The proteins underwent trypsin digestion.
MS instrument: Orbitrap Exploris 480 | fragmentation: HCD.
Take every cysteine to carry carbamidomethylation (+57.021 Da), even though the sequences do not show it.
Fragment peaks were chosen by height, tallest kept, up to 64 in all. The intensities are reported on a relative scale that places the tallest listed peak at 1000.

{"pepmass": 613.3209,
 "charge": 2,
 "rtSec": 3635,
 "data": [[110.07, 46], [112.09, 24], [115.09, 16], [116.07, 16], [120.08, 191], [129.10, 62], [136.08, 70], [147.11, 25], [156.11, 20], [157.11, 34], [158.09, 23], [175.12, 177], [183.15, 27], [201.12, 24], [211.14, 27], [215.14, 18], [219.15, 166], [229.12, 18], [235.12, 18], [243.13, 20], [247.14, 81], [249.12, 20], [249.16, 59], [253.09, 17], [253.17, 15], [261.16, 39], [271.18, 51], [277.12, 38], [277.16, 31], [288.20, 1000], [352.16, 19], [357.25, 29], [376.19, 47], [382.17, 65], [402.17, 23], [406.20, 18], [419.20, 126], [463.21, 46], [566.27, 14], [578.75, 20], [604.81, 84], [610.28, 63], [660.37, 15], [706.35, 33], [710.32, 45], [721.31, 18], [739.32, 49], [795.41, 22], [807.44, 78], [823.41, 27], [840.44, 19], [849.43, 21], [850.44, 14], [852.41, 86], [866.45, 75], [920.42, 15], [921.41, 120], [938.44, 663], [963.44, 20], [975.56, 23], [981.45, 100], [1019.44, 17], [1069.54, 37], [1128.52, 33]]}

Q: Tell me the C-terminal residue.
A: Arginine (R).

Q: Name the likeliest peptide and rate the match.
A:
1) RFDFGSIDIR (99%)

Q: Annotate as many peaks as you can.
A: 175.12 y1, 288.20 y2, 660.37 y6, 807.44 y7, 1069.54 y9, 419.20 b3, 566.27 b4, 710.32 b6, 823.41 b7, 938.44 b8, 157.11 y1-H2O, 158.09 y1-NH3, 271.18 y2-NH3, 402.17 b3-NH3, 920.42 b8-H2O, 921.41 b8-NH3, 795.41 a7, 604.81 prec-NH3++, 201.12 int SI, 229.12 int ID, 112.09 imm R-NH3, 120.08 imm F

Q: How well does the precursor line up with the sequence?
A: m/z calculated: 613.3198. Resulting error: +1.7 ppm.

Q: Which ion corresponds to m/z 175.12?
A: The ion observed at m/z 175.12 is y1. It represents the last residue (R), charge 1+.